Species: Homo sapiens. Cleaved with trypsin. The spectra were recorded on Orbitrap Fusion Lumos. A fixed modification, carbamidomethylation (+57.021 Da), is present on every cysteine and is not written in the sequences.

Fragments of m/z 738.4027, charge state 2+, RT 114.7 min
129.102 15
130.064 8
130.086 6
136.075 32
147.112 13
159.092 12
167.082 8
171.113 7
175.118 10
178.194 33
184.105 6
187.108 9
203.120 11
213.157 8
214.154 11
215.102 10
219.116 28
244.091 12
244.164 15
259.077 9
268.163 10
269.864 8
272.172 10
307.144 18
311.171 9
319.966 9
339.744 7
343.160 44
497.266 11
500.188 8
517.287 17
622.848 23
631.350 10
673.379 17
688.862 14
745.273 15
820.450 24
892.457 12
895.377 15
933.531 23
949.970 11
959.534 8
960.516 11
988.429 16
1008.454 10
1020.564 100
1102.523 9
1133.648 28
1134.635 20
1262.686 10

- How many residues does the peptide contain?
  Residues: 12.

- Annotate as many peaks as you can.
  y1 +K 147.112; y2 +C 307.144; y4 +PL 517.287; y5 +R 673.379; y6 +F 820.450; y7 +L 933.531; y8 +S 1020.564; y9 +L 1133.648; y10++ +Q 631.350; y11++ +D 688.862; b2 +VD 215.102; b3 +Q 343.160; b8 959.534; y1-H2O 129.102; y1-NH3 130.086; y10-NH3++ 622.848; a2 187.108; internal-DQ 244.091

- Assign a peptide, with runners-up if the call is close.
  VDQLSLFRPLCK (confident, 99%)

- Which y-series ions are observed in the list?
  y1, y2, y4, y5, y6, y7, y8, y9, y10 and y11.

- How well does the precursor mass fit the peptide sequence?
  The theoretical m/z is 738.4056, which gives an error of -3.9 ppm.

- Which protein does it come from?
  2-hydroxyacyl-CoA lyase 2 (ILVBL, A1L0T0), residues 163 to 174.

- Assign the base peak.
  At m/z 1020.564: y8, corresponding to the last 8 residues (SLFRPLCK), charge 1+.